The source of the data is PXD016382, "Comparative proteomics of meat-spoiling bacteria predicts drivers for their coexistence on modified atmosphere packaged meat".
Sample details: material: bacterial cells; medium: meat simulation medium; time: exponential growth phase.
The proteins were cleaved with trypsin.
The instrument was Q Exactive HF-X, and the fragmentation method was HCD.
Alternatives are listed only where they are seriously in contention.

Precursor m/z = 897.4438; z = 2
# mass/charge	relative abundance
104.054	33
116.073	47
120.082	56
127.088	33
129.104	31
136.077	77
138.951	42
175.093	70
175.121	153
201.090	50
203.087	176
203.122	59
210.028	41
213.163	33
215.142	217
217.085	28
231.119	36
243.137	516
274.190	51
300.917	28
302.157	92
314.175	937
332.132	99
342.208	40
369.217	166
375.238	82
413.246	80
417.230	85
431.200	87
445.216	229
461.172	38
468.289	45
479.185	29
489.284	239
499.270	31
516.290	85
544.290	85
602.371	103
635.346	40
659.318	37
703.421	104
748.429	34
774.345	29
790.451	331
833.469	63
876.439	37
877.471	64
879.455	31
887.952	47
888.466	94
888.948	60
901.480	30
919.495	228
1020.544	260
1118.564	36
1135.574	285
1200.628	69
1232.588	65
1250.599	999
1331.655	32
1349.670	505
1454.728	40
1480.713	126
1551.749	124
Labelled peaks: 1250.60 [y11], 314.18 [b3], 243.14 [b2], 1349.67 [y12], 790.45 [y7], 1135.57 [y10], 1020.54 [y9], 489.28 [y4], 445.22 [b4], 919.50 [y8], 215.14 [a2], 203.09 [int. AM], 175.12 [y1], 1480.71 [y13], 1551.75 [y14], 703.42 [y6], 602.37 [y5], 332.13 [int. EAM], 302.16 [int. AMV], 431.20 [int. EAMV], 544.29 [b5], 516.29 [a5], 375.24 [y3], 175.09 [int. AM-28], 1232.59 [y11-18], 203.12 [int. MV-28], 274.19 [y2], 201.09 [int. EA], 461.17 [int. MVDD], 659.32 [b6], 231.12 [int. MV], 104.05 [Imm-M], 1331.66 [y12-18], 901.48 [y8-18], 774.35 [b7], 217.09 [int. DT]
Putative peptide: LEAMVDDTESTINTVR (prob. 99%)
PTMs: none; Theoretical neutral mass: 1792.8513 Da; Precursor error: +12.1 ppm; Matched intensity: 82%; Precursor neutral mass: 1792.873 Da; Stretches of unproven order: L1-E2